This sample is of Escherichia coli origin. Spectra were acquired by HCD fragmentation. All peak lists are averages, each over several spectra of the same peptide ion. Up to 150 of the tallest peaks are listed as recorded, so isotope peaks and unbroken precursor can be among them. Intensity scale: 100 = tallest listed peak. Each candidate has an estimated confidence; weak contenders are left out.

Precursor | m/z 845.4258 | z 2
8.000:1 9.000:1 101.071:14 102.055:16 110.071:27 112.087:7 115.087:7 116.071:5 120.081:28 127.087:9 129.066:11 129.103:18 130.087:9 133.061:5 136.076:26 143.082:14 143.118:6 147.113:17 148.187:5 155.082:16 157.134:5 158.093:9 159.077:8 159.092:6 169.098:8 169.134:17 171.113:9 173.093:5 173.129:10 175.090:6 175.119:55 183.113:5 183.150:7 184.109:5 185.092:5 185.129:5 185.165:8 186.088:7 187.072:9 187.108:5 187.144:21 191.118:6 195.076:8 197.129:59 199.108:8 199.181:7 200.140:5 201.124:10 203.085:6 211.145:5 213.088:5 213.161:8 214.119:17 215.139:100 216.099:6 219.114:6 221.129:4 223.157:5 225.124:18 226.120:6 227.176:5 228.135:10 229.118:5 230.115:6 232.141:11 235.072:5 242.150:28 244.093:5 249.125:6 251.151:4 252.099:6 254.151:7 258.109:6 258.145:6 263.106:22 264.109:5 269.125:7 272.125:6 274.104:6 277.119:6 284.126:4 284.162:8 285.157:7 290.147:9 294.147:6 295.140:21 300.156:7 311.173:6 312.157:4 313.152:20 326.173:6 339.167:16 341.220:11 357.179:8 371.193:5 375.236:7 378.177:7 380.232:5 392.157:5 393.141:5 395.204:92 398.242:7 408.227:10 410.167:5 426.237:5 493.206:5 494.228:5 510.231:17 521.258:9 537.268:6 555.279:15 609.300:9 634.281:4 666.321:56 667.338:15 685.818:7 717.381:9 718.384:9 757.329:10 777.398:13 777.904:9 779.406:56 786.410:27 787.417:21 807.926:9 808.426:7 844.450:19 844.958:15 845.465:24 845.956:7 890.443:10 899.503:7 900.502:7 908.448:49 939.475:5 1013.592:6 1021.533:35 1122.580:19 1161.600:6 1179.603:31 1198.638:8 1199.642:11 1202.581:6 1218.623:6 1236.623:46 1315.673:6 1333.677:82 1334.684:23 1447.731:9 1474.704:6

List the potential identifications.
1) EINPGGTLELGVDYGR | near certain, 99%

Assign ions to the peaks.
m/z 102.055: a1
m/z 112.087: Imm-R-NH3
m/z 127.087: PG-CO internal
m/z 136.076: Imm-Y
m/z 143.118: LG-CO internal
m/z 155.082: PG internal
m/z 158.093: y1-NH3
m/z 159.077: GT internal
m/z 171.113: LG internal
m/z 175.119: y1
m/z 200.140: IN-CO internal
m/z 215.139: a2
m/z 216.099: GGT internal
m/z 225.124: b2-H2O
m/z 228.135: IN internal
m/z 232.141: y2
m/z 269.125: NPG internal
m/z 272.125: GVD internal
m/z 300.156: ELG internal
m/z 313.152: PGGT internal
m/z 339.167: b3-H2O
m/z 357.179: b3
m/z 378.177: y3-NH3
m/z 395.204: y3
m/z 426.237: PGGTL internal
m/z 493.206: y4-NH3
m/z 494.228: b5-NH3
m/z 510.231: y4
m/z 555.279: PGGTLE internal
m/z 609.300: y5
m/z 666.321: y6
m/z 667.338: y13++
m/z 779.406: y7
m/z 890.443: y8-H2O
m/z 908.448: y8
m/z 1021.533: y9
m/z 1122.580: y10
m/z 1161.600: y11-H2O
m/z 1179.603: y11
m/z 1218.623: y12-H2O
m/z 1236.623: y12
m/z 1315.673: y13-H2O
m/z 1333.677: y13
m/z 1334.684: y13 iso1
m/z 1447.731: y14